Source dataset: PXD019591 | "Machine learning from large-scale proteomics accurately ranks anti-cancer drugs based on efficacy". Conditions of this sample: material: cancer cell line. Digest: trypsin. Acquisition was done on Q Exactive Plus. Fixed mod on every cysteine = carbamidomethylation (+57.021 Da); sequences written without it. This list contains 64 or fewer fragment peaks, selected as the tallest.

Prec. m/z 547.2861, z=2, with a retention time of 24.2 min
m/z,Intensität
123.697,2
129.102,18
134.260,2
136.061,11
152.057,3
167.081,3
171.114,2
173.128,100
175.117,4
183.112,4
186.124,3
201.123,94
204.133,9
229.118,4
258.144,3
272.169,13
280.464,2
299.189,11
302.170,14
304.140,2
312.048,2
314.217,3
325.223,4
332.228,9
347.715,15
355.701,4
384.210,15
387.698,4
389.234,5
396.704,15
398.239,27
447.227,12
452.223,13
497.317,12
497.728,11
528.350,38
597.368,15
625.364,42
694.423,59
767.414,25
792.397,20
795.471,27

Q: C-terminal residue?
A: K (lysine).

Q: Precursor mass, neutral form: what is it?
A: It comes to 1092.558 Da, via (m/z − 1.00728) × 2.

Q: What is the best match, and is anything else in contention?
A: TVTPS[Phospho]PVKGK [99%]

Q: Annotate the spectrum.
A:
173.128 → a2
201.123 → b2
694.423 → y7-H3PO4
528.350 → y5
795.471 → y8-H3PO4
398.239 → y8-H3PO4^2+
792.397 → y7
129.102 → y1-H2O
347.715 → y7-H3PO4^2+
396.704 → y7^2+
597.368 → y6-H3PO4
302.170 → b3
447.227 → y8^2+
299.189 → y6-H3PO4^2+
332.228 → y3
204.133 → y2
325.223 → internal-PVK
387.698 → y7-H2O^2+
183.112 → b2-H2O
314.217 → y3-H2O
186.124 → y2-H2O

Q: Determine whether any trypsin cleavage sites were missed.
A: 1; cleavage was missed after K8.